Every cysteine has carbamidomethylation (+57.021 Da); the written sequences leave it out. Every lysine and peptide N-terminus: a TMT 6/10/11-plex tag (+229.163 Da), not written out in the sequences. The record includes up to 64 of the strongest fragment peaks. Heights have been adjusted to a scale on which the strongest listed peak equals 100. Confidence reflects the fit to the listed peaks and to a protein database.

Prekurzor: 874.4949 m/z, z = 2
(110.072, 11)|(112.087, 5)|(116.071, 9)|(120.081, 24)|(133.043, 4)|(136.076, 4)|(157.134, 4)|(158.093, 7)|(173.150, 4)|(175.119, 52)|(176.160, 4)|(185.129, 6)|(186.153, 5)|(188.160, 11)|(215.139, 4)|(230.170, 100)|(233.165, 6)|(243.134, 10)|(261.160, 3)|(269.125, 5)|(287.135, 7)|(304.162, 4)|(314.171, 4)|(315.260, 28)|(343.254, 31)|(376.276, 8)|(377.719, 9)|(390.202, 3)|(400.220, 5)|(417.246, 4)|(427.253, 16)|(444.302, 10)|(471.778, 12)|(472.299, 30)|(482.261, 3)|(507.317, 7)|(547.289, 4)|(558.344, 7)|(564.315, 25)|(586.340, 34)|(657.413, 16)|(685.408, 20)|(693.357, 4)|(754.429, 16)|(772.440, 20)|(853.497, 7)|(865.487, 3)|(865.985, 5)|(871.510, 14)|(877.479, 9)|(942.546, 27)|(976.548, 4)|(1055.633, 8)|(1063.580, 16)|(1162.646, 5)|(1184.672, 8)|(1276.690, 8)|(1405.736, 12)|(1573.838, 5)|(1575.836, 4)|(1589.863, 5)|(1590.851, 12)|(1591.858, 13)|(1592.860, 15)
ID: LENVSVALEFLER
Reliability: confident
Modified residues: only the fixed ones
Formula: C76[13C]4H131N18[15N]O24
Calculated monoisotopic mass: 1746.9719 Da
Error: +1.9 ppm
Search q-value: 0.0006
Protein match: Filamin-C (Flnc, Q8VHX6)
Position in protein: 98-110
Observed mass: 1746.975 Da
Stretches of unproven order: none
Fragment assignments: imm R-NH3 112.087; imm F 120.081; int(AL-CO) 157.134; y1-NH3 158.093; y1 175.119; int(AL) 185.129; int(LE-CO) 215.139; cleaved tag 230.170; int(FL-CO) 233.165; int(LE) 243.134; int(FL) 261.160; y2-NH3 287.135; y2 304.162; int(ALE) 314.171; a1 315.260; b1 343.254; int(LEF) 390.202; y3-NH3 400.220; y3 417.246; a2 444.302; b2 472.299; y4-NH3 547.289; a3 558.344; y4 564.315; b3 586.340; a4 657.413; b4 685.408; y5 693.357; b5-H2O 754.429; b5 772.440; b6-H2O 853.497; precursor-H2O(2+) 865.487; precursor-NH3(2+) 865.985; b6 871.510; y7 877.479; b7 942.546; y8 976.548; b8 1055.633; y9 1063.580; y10 1162.646; b9 1184.672; y11 1276.690; y12 1405.736

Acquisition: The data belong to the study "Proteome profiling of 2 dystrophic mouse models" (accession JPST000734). The origin of the sample is Mus musculus. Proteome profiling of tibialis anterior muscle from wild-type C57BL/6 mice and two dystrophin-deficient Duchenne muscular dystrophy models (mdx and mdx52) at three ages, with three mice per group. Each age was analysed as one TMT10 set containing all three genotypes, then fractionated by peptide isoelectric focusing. The enzyme used for digestion was trypsin. Spectra were recorded on Q Exactive using HCD fragmentation.